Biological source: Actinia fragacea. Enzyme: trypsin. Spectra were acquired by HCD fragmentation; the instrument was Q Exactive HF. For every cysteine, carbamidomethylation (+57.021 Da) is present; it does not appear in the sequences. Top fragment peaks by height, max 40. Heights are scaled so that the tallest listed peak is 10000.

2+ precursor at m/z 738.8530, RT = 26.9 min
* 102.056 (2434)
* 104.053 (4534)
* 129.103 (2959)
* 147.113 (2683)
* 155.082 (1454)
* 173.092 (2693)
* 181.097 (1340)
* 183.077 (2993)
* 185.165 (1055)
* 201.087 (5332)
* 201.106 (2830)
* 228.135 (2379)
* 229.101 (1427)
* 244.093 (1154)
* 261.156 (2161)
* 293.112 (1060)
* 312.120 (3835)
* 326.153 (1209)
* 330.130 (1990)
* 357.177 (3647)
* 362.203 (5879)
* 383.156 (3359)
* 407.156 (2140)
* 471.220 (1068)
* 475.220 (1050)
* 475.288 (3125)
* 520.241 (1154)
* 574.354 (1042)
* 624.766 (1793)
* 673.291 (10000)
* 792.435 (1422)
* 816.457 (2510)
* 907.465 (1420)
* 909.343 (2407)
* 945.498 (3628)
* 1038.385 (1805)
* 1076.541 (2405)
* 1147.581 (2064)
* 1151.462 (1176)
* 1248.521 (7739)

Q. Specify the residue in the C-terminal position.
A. Lysine, i.e. K.

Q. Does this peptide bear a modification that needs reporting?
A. Modifications to report: none.

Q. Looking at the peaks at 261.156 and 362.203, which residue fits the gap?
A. Peak-to-peak difference 101.047; matches threonine (T), residue mass 101.048.

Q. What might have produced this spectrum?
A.
  EAEAMENQVITNK (prob. 99%)

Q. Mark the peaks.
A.
y1 147.113
y2 261.156
y3 362.203
y4 475.288
y5 574.354
y7 816.457
y8 945.498
y9 1076.541
y10 1147.581
b2 201.087
b3 330.130
y1-H2O 129.103
b2-H2O 183.077
b3-H2O 312.120
b4-H2O 383.156
a1 102.056
a2 173.092
int. QV 228.135
int. EN 244.093
int. ENQV 471.220
Imm-M 104.053

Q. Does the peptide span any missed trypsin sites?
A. None present.